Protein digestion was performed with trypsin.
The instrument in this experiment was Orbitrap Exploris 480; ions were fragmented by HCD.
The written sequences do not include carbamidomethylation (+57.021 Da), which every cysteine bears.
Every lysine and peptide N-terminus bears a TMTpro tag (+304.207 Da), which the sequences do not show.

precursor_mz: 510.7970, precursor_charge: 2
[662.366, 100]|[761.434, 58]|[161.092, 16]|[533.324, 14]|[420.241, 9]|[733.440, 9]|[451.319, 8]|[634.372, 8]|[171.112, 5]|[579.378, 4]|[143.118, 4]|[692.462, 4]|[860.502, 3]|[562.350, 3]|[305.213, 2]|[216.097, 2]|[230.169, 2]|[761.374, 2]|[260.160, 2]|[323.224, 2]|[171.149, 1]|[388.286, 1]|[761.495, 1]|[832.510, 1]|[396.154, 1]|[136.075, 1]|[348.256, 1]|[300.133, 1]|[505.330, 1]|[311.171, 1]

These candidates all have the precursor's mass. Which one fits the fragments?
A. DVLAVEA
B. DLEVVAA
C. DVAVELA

Option B. Matches (b and y ions) = 1 for A, 7 for B and 1 for C.

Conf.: 0.95
Fragment assignments: 143.12 is int VA-CO, 161.09 is y2, 171.11 is int VA, 260.16 is y3, 305.21 is whole tag, 420.24 is b1, 505.33 is a2, 533.32 is b2, 634.37 is a3, 662.37 is b3, 733.44 is a4, 761.43 is b4, 832.51 is a5, 860.50 is b5